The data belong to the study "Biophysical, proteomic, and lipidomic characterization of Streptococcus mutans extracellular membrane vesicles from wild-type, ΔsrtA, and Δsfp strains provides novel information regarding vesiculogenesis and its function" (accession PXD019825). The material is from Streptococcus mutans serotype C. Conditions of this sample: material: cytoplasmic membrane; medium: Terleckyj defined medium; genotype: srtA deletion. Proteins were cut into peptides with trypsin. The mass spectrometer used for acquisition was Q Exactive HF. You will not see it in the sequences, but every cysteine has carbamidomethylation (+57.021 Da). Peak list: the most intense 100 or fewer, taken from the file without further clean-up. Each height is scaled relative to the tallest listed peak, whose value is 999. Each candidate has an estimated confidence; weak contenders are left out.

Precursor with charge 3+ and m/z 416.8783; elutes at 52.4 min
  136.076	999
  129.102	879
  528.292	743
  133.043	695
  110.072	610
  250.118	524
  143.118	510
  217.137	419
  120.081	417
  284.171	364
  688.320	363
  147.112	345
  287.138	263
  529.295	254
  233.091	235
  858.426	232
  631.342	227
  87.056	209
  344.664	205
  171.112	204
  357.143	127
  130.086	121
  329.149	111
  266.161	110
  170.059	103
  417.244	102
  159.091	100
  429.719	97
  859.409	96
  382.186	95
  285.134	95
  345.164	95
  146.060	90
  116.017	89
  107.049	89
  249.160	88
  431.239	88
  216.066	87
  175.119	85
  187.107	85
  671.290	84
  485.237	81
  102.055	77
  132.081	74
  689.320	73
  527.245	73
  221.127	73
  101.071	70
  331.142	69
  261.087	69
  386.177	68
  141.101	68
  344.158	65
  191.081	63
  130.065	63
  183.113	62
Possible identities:
#1 NYLGLCPFHK (prob. 0.99)
PTMs: only the fixed ones; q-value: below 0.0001; From protein: DNA primase (dnaG, A0AAX1K651); Organism: Streptococcus mutans; Observed mass: 1247.613 Da
Peak labels:
y1 +K 147.112
y2 +H 284.171
y3 +F 431.239
y4 +P 528.292
y5 +C 688.320
y5(2+) 344.664
y7 +GL 858.426
y7(2+) 429.719
y1-H2O 129.102
y1-NH3 130.086
y2-H2O 266.161
y5-NH3 671.290
b2-NH3 261.087
a1 87.056
a2 250.118
LG-CO internal 143.118
LG internal 171.112
FH internal 285.134
GLC internal 331.142
PFH internal 382.186
H immonium 110.072
F immonium 120.081
C(cam) immonium 133.043
Y immonium 136.076
y5(2+)+i 345.164
y4+i 529.295
y5+i 689.320